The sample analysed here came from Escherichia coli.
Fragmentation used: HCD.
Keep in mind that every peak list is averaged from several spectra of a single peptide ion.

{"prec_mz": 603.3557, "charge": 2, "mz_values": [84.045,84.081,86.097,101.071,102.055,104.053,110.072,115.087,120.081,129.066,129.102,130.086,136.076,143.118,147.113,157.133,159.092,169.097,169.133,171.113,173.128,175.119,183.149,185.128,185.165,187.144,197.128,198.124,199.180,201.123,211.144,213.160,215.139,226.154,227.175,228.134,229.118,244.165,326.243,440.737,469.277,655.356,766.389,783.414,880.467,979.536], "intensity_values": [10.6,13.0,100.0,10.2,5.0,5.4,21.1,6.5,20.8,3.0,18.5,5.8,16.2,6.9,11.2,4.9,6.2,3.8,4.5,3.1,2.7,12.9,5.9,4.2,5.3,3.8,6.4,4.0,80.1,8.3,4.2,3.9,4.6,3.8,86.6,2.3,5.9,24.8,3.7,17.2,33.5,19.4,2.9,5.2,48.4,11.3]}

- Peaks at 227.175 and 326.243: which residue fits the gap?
  Taking the difference yields 99.068, in agreement with valine (V), residue mass 99.068.

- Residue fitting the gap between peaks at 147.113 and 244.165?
  Taking the difference yields 97.052, in agreement with proline (P), residue mass 97.053.

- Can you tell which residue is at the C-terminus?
  Lysine [K].

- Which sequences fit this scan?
  LIVPQWPQPK (prob. 99%)

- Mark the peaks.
  147.113 -> y(1); 244.165 -> y(2); 469.277 -> y(4); 655.356 -> y(5); 783.414 -> y(6); 880.467 -> y(7); 440.737 -> y(7) 2+; 979.536 -> y(8); 227.175 -> b(2); 326.243 -> b(3); 129.102 -> y(1)-H2O; 130.086 -> y(1)-NH3; 226.154 -> y(2)-H2O; 766.389 -> y(6)-NH3; 199.180 -> a(2); 169.133 -> int VP-CO; 185.165 -> int IV-CO; 197.128 -> int VP; 213.160 -> int IV; 84.045 -> Imm-Q-NH3; 84.081 -> Imm-K-NH3; 86.097 -> Imm-L/I; 101.071 -> Imm-Q; 159.092 -> Imm-W